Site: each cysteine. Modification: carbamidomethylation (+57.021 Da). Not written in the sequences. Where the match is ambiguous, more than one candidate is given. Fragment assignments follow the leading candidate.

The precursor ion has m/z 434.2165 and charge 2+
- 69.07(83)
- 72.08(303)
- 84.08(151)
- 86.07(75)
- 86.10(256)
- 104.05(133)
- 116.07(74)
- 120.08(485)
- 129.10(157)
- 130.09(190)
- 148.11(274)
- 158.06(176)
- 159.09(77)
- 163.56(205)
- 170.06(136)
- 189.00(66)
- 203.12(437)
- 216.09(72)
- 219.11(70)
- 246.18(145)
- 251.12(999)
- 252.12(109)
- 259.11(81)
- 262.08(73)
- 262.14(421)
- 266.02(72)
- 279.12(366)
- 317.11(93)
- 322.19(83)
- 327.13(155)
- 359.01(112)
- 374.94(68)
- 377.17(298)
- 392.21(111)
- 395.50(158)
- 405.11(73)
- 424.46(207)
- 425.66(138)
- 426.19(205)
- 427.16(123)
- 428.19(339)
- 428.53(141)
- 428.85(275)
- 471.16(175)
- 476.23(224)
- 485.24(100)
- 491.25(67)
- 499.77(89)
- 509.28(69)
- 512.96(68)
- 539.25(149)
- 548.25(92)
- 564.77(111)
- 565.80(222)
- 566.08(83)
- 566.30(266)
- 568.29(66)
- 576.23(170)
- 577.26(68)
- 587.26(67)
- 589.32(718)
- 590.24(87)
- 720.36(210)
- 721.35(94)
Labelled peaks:
y2 262.14
y3 377.17
y4 476.23
y5 589.32
y6 720.36
b2 279.12
b3 392.21
y1-NH3 130.09
a2 251.12
V immonium 72.08
L/I immonium 86.10
F immonium 120.08
Top candidate: FMLVDDK 98%
Chemical formula: C39H62N8O12S; Calculated monoisotopic mass: 866.4208 Da; Error: -2.7 ppm; Intensity explained: 40%; Cleavages seen: 5 of 6; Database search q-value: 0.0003; Organism: Haloferax mediterranei; Residues the ladder does not order: D6-K7

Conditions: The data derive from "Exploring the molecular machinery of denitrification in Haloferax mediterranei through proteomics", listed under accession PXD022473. The sample was prepared from Haloferax mediterranei ATCC 33500. Conditions of this sample: strain: R-4 (ATCC 33500); material: membrane fraction (detergent micelles); genotype: wild type; treatment: anaerobic with 50 mM nitrate (denitrifying); time: 6 days anaerobic incubation; medium: 20% salt water with 0.5% yeast extract; extract: Triton X-100 solubilised membrane proteins; method: reversed-phase peptide LC, positive ESI QTOF, Auto MS/MS. Digest: trypsin. The experiment used CID for fragmentation.